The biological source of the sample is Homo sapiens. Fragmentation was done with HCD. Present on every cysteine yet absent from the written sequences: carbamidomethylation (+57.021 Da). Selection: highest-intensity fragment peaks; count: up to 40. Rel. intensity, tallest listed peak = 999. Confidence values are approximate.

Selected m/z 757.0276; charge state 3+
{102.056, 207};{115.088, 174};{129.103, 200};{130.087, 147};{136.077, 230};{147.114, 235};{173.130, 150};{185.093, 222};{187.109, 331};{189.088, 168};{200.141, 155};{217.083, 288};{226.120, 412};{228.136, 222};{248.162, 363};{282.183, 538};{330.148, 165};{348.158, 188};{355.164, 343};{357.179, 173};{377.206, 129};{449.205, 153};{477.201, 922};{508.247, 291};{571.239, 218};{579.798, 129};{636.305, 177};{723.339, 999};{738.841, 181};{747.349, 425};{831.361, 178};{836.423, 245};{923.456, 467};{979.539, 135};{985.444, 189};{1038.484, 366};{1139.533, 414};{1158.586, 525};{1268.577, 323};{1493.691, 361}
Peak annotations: 147.114 -> y1 +K; 248.162 -> y2 +T; 377.206 -> y3 +E; 508.247 -> y4 +M; 636.305 -> y5 +Q; 723.339 -> y6 +S; 836.423 -> y7 +L; 923.456 -> y8 +S; 1038.484 -> y9 +D; 1139.533 -> y10 +T; 1268.577 -> y11 +E; 1493.691 -> y13 +PQ; 747.349 -> y13^2+; 985.444 -> y17^2+; 187.109 -> b2 +VS; 129.103 -> y1-H2O; 130.087 -> y1-NH3; 738.841 -> y13-NH3^2+; 282.183 -> b3-H2O; 185.093 -> internal PS; 189.088 -> internal TD-CO; 217.083 -> internal TD; 226.120 -> internal PQ; 330.148 -> internal PSY-H2O; 348.158 -> internal PSY; 355.164 -> internal EPQ; 477.201 -> internal PSYE; 571.239 -> internal PQETD; 102.056 -> imm E; 136.077 -> imm Y
Interpretation: VSIPSYEPQETDSLSQMETK
Reliability: near certain, 99%
Mods: none; Molecular formula: C96H153N23O38S; Calculated mass: 2268.0468 Da; Precursor error: +6.3 ppm; Bond coverage: 14 of 19; Species: Homo sapiens; Residues whose order the peaks leave open: V1-S2, P4-E7, P8-Q9